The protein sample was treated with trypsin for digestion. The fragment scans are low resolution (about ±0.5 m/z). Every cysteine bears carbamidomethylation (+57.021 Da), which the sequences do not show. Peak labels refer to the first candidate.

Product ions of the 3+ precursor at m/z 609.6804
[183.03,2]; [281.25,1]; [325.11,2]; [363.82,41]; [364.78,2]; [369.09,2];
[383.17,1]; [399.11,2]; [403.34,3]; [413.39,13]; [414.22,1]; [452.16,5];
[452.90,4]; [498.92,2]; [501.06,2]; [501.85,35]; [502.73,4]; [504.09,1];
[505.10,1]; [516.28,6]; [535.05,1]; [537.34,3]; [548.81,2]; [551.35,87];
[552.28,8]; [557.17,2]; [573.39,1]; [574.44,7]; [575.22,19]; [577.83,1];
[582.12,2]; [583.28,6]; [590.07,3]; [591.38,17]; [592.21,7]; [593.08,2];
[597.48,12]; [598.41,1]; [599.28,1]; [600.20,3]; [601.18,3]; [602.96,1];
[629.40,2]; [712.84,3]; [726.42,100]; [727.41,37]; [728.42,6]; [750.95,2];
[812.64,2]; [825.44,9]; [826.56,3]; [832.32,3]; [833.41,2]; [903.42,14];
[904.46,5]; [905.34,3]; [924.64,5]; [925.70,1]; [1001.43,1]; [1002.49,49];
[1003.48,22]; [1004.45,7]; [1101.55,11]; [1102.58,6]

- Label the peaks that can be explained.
  403.34 y4 | 516.28 y5 +L | 629.40 y6 +I | 726.42 y7 +P | 363.82 y7 2+ | 825.44 y8 +V | 413.39 y8 2+ | 924.64 y9 +V | 832.32 b7 | 903.42 b8 +A | 452.16 b8 2+ | 1002.49 b9 +V | 501.85 b9 2+ | 1101.55 b10 +V | 551.35 b10 2+ | 712.84 b13 2+ +PIL | 812.64 b15 2+ +QA | 727.41 y7 iso1 | 826.56 y8 iso1 | 833.41 b7 iso1 | 904.46 b8 iso1 | 925.70 y9 iso1 | 1003.48 b9 iso1 | 1102.58 b10 iso1

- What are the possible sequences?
  FAELEELAVVPILQAGK, probability 99%

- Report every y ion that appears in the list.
  y4, y5, y6, y7, y8 and y9.